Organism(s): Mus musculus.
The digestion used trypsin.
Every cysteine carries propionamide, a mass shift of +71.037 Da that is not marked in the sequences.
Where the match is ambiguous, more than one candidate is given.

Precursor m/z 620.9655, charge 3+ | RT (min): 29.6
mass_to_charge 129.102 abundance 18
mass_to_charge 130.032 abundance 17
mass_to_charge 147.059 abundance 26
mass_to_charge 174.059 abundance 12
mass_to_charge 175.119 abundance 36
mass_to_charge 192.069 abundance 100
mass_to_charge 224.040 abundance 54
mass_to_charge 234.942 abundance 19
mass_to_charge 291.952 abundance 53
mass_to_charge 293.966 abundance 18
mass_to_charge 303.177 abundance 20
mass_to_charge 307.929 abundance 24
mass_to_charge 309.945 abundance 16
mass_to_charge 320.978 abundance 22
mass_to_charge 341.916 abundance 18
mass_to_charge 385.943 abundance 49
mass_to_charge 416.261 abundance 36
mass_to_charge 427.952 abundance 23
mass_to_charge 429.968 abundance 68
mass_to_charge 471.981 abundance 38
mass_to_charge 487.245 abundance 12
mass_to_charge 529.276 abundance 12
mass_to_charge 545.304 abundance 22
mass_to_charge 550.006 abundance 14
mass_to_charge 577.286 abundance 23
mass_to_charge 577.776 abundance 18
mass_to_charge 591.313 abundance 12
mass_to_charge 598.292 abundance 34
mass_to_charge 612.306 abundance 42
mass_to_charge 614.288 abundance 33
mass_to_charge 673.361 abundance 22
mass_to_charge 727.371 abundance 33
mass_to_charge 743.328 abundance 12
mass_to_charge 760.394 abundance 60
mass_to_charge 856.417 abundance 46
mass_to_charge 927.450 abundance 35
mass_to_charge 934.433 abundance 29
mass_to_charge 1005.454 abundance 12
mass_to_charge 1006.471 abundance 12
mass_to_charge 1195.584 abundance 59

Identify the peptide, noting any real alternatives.
AREQELEACSQELQR
Confidence: 0.99

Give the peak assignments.
760.394 [y6]; 856.417 [b7]; 175.119 [y1]; 416.261 [y3]; 927.450 [b8]; 614.288 [b5]; 727.371 [b6]; 934.433 [y7]; 545.304 [y4]; 673.361 [y5]; 303.177 [y2]

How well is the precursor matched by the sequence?
Theoretical m/z = 620.9671, thus error = -2.6 ppm.

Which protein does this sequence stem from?
Leucine zipper putative tumor suppressor 2 (Lzts2, Q91YU6), residues 503 to 517.

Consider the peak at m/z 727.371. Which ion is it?
The peak at m/z 727.371 comes from b6, that is, the first 6 residues (AREQEL), charge 1+.

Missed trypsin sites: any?
1 (after R2).